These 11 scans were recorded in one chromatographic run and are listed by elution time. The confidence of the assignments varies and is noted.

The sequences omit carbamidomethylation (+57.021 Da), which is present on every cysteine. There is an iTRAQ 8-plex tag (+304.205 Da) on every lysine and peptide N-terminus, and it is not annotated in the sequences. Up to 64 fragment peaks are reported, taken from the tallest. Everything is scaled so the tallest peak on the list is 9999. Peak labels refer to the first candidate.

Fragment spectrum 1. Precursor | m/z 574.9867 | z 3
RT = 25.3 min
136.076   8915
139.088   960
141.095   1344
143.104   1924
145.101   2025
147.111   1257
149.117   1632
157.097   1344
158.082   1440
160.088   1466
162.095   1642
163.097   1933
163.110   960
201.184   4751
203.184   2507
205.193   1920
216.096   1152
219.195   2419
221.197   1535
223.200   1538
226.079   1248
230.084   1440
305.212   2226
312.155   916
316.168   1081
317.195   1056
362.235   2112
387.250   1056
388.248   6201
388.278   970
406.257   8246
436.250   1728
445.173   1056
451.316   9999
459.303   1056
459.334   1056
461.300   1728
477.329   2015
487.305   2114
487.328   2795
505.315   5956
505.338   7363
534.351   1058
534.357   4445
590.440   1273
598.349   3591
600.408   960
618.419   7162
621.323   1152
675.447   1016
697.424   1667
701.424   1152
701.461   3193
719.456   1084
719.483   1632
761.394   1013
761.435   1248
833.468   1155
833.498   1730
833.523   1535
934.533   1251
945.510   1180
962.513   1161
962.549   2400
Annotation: y1 +K at 451.316; y2 +M[Oxidation] at 598.349; b1 +T at 406.257; b3 +IV at 618.419; b4 +T at 719.456; b5 +N at 833.498; b6 +E at 962.549; y2-CH4SO at 534.351; b3-H2O at 600.408; b6-NH3 at 945.510; immonium Y at 136.076; whole tag at 305.212
Sequence: TIVTNEYM[Oxidation]K (prob. 0.65); alternatively TVITNEYM[Oxidation]K (prob. 0.25)
Different peptides fit this precursor.

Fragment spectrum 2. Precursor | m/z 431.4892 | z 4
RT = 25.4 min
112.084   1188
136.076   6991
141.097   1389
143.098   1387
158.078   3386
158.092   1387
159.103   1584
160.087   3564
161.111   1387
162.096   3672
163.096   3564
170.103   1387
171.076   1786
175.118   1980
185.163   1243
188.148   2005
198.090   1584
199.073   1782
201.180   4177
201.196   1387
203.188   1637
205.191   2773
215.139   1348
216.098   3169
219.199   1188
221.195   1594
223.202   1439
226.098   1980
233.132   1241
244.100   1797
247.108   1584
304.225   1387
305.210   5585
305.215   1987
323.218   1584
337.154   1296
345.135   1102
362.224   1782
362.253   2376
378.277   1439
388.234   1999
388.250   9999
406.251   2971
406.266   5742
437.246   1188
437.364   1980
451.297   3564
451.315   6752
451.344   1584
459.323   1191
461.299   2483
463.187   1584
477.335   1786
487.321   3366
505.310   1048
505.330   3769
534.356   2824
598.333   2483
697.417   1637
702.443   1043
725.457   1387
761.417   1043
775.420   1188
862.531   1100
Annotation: y1 +K at 451.315; y3 +YM[Oxidation] at 761.417; b1 +T at 406.266; b2 +V at 505.330; y2-CH4SO at 534.356; y3-CH4SO at 697.417; b2-H2O at 487.321; a2 at 477.335; immonium Y at 136.076; whole tag at 305.215
Sequence: TVITNEYM[Oxidation]K (prob. 0.25)

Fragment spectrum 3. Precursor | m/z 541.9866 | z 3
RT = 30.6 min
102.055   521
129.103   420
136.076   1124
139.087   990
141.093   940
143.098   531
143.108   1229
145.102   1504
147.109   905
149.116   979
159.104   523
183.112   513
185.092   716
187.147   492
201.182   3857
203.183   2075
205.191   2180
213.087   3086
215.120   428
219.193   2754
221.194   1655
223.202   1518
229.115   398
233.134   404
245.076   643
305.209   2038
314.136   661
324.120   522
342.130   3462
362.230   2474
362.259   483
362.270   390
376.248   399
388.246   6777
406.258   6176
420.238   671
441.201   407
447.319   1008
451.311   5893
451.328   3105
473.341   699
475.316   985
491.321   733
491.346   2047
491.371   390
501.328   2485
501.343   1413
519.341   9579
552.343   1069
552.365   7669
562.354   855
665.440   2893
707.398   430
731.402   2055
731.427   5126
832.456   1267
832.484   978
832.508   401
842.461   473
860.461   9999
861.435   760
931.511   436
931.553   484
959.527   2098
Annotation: y1 +K at 451.311; y2 +T at 552.365; y3 +L at 665.440; b1 +T at 406.258; b2 +L at 519.341; b4 +PD at 731.427; b5 +E at 860.461; b6 +V at 959.527; b2-H2O at 501.328; b5-H2O at 842.461; a2 at 491.346; internal PD-CO at 185.092; internal PD at 213.087; internal EV at 229.115; internal DE at 245.076; internal PDE at 342.130; immonium E at 102.055; whole tag at 305.209
Sequence: TLPDEVLTK (prob. 0.90)
Mods: only the fixed ones
Molecular formula: C59[13C]14H126N16[15N]2O22
Calculated mass: 1622.9704 Da
Explained intensity: 54%

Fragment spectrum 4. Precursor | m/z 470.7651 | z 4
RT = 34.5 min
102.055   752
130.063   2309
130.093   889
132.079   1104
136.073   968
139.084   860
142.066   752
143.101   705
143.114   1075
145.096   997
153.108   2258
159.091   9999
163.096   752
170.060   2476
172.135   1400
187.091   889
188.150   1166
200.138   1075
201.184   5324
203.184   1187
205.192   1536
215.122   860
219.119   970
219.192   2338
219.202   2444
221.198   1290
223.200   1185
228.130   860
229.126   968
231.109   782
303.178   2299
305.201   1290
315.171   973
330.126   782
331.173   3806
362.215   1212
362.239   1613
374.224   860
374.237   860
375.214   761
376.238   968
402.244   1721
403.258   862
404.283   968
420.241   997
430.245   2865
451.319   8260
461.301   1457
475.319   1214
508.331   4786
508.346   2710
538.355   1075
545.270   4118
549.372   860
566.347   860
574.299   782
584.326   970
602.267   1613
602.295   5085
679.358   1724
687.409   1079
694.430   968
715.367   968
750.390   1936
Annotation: y1 +K at 451.319; y2 +S at 538.355; y3(2+) +A at 305.201; b4 at 679.358; b5 +A at 750.390; immonium E at 102.055
Sequence: STGEAFVQFASK (prob. 0.90)
Mods: only the fixed ones
Molecular formula: C71[13C]14H134N20[15N]2O25
Calculated mass: 1879.0301 Da
Explained intensity: 13%

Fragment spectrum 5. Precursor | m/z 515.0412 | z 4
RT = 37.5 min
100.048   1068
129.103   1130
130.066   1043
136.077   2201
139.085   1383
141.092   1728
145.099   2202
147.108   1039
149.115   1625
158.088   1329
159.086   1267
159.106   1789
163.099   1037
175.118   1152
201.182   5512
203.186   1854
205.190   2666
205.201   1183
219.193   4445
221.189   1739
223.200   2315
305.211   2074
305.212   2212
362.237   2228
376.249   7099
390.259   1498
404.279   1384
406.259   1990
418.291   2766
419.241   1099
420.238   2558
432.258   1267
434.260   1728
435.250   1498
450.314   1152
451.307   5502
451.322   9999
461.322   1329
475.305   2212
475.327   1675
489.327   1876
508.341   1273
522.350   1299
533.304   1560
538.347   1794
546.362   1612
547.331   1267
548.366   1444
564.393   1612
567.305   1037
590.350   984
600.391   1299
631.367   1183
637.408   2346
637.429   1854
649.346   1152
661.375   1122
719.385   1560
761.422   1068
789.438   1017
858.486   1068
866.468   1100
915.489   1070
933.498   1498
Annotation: y1 +K at 451.322; y3 +SV at 637.429; b1 +A at 376.249; b2 +V at 475.327; b3 +A at 546.362; b5 +NE at 789.438; b7 +SG at 933.498; b6-H2O at 858.486; b7-H2O at 915.489; whole tag at 305.212
Sequence: AVANESGLNFISVK (prob. 0.90)
Mods: only the fixed ones
Molecular formula: C78[13C]14H153N23[15N]2O27
Calculated mass: 2056.1778 Da
Explained intensity: 23%

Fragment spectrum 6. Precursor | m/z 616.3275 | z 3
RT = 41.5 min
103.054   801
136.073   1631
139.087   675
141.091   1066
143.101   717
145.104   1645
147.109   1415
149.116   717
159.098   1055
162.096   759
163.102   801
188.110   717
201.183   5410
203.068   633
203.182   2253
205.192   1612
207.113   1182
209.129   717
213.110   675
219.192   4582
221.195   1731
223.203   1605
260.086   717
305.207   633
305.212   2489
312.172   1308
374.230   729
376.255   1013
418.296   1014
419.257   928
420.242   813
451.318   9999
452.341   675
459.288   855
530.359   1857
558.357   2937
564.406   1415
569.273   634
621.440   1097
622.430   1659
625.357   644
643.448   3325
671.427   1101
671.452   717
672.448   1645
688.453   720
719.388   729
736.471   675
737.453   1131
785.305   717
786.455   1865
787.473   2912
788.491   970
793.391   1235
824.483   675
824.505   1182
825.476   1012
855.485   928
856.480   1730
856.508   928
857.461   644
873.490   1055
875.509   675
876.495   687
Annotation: no assignments
Sequence: unknown

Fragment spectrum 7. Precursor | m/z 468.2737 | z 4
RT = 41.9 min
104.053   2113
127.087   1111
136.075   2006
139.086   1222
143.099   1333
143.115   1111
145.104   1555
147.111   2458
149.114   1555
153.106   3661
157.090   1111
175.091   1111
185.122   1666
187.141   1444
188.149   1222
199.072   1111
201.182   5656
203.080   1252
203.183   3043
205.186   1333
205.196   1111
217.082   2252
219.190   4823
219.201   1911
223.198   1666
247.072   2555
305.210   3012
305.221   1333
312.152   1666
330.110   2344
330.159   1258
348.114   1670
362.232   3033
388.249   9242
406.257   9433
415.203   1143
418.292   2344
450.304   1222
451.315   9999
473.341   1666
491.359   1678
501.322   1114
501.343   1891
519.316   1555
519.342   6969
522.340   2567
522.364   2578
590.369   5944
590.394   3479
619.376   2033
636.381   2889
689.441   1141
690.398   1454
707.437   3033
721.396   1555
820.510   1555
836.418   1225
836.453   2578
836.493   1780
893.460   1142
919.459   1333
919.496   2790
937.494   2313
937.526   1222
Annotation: y1 +K at 451.315; y2 +A at 522.364; y4 +AN at 707.437; y5 +L at 820.510; b1 +T at 406.257; b2 +L at 519.342; b5 +AMD at 836.453; b6 +T at 937.494; y3-NH3 at 619.376; y4-NH3 at 690.398; b2-H2O at 501.343; b6-H2O at 919.496; immonium M at 104.053; whole tag at 305.210
Sequence: TLAMDTILANAK (prob. 0.99)
Mods: only the fixed ones
Molecular formula: C68[13C]14H144N20[15N]2O24S
Calculated mass: 1869.0855 Da
Explained intensity: 33%

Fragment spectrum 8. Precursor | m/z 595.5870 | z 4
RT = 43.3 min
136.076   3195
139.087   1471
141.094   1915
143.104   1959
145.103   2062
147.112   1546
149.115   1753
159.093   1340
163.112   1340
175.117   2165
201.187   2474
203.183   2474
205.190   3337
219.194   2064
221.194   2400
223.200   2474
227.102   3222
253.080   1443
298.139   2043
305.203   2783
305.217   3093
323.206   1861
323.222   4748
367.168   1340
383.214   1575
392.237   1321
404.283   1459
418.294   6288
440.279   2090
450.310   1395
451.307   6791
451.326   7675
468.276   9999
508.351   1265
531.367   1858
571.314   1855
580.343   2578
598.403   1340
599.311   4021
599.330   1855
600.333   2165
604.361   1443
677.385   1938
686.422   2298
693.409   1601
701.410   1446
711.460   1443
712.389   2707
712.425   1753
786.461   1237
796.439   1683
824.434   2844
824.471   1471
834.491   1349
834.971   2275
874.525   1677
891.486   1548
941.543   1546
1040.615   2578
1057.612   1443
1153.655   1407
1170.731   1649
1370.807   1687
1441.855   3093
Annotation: y1 +R at 175.117; y10 at 1057.612; y13 +SIL at 1370.807; y14 +A at 1441.855; y16(2+) +PE at 834.491; b1 +Y at 468.276; b2 +M at 599.311; b3 +L at 712.389; y11-NH3 at 1153.655; y13-NH3(2+) at 677.385; y14-H2O(2+) at 712.425; a1 at 440.279; a2 at 571.314; internal PEA at 298.139; immonium Y at 136.076
Sequence: YMLPEASILVTTRPSAIGR (prob. 0.90)
Mods: only the fixed ones
Molecular formula: C99[13C]7H179N28[15N]O30S
Calculated mass: 2378.3299 Da
Explained intensity: 27%

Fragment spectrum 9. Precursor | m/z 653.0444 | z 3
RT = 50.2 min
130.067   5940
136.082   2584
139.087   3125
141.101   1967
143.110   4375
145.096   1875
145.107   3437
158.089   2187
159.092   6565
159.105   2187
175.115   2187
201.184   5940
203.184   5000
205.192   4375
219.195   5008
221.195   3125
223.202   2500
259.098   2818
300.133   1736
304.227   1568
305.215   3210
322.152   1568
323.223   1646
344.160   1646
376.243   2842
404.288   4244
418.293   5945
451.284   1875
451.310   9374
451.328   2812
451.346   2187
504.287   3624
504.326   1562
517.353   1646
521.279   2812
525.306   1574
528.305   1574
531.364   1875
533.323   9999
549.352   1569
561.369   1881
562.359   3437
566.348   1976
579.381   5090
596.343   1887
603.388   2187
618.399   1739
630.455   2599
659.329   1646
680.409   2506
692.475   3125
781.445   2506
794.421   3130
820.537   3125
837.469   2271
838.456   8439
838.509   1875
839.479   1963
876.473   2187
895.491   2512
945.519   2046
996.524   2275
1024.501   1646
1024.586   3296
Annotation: y1 +K at 451.310; y2 +Q at 579.381; b1 +L at 418.293; b2 +D at 533.323; b4 +FT at 781.445; b5 +G at 838.456; y2-NH3 at 562.359; immonium W at 159.092
Sequence: LDFTGWLGAIQK (prob. 0.60)

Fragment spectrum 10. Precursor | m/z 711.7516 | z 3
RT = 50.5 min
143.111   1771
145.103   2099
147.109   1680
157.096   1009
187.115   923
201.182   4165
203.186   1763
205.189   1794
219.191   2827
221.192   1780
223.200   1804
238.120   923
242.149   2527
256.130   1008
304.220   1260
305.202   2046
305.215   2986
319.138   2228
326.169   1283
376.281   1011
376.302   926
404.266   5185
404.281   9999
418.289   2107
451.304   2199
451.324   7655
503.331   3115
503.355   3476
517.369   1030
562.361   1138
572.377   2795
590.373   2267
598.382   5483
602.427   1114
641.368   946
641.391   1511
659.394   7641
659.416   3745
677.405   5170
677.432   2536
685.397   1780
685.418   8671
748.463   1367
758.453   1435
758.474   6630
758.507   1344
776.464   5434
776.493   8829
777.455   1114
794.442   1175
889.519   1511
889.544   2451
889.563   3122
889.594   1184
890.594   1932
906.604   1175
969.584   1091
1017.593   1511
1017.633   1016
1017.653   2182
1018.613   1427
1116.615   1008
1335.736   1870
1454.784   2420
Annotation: y1 +K at 451.324; y2 +F at 598.382; y3 +S at 685.418; y6 +GNI at 969.584; y7 +F at 1116.615; b1 +V at 404.281; b2 +V at 503.355; b3 +S at 590.373; b4 +S at 677.405; b5 +V at 776.493; b6 +L at 889.563; b7 +Q at 1017.633; b10 +FGN at 1335.736; b3-H2O at 572.377; b4-H2O at 659.394; b5-H2O at 758.474; a1 at 376.281; internal LQ at 242.149; internal FGN at 319.138
Sequence: VVSSVLQFGNISFK (prob. 0.99)
Mods: only the fixed ones
Molecular formula: C85[13C]14H161N23[15N]2O26
Calculated mass: 2132.2455 Da
Explained intensity: 49%

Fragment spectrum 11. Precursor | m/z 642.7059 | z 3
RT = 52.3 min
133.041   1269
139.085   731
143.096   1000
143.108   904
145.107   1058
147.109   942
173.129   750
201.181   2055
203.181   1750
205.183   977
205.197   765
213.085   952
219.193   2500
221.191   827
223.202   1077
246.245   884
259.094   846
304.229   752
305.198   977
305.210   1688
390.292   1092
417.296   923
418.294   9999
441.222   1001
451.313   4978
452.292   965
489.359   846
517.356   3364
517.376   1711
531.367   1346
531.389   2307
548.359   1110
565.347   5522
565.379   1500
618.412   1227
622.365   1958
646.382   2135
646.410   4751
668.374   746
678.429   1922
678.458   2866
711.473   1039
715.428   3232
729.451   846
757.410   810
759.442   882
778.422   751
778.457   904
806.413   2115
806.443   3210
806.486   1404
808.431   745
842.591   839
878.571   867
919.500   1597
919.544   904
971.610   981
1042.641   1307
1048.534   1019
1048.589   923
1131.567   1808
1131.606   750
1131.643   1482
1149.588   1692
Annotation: y1 +K at 451.313; y3 +LN at 678.458; y5 +TV at 878.571; b1 +L at 418.294; b2 +V at 517.356; b3 +E at 646.410; b4 +C at 806.443; b7-H2O at 1131.606; a3 at 618.412
Sequence: LVECLETVLNK (prob. 0.80)

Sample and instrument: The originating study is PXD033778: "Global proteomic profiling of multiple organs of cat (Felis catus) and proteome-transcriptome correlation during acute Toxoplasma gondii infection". The sample is from Felis catus. Proteins were digested with trypsin. Acquisition instrument: TripleTOF 5600.